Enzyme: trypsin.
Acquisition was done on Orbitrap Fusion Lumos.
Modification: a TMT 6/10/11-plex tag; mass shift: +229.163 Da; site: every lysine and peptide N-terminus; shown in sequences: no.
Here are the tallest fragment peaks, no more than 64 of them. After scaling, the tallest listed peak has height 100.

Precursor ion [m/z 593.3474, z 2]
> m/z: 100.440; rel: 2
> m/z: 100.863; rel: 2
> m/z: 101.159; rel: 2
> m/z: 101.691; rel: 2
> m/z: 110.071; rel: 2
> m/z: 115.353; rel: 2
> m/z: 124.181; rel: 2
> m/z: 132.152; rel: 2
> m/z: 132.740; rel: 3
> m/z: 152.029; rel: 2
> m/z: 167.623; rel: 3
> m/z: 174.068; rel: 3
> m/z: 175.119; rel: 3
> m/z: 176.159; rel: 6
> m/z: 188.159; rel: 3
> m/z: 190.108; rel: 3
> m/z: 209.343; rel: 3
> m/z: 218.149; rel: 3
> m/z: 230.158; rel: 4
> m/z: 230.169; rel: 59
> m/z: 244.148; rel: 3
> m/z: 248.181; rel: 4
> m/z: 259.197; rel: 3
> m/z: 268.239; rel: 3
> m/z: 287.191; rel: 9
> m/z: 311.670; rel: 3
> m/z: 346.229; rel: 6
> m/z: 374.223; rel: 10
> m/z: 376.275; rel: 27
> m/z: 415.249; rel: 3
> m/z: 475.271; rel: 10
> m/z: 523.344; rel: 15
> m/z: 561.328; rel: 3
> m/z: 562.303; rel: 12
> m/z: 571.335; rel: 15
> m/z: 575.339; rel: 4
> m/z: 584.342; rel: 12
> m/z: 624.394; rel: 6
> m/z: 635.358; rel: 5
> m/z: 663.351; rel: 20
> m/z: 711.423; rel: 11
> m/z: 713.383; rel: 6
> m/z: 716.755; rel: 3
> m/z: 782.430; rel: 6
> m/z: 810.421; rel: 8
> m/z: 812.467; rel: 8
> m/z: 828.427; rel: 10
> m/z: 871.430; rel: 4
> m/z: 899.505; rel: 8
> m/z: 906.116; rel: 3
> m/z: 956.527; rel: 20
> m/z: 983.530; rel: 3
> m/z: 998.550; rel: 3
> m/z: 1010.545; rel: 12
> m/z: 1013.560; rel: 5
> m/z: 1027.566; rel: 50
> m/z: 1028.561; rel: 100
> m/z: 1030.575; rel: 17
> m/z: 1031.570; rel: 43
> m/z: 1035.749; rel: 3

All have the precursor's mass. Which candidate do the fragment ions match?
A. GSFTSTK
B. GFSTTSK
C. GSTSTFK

Option C.

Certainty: high
Marked peaks: 230.169 [whole tag] | 376.275 [y1] | 663.351 [b5] | 523.344 [y2] | 584.342 [prec-18^2] | 562.303 [b4] | 711.423 [y4] | 374.223 [b2] | 475.271 [b3] | 287.191 [b1] | 810.421 [b6] | 899.505 [y6] | 812.467 [y5] | 346.229 [a2] | 624.394 [y3] | 782.430 [a6] | 635.358 [a5] | 259.197 [a1]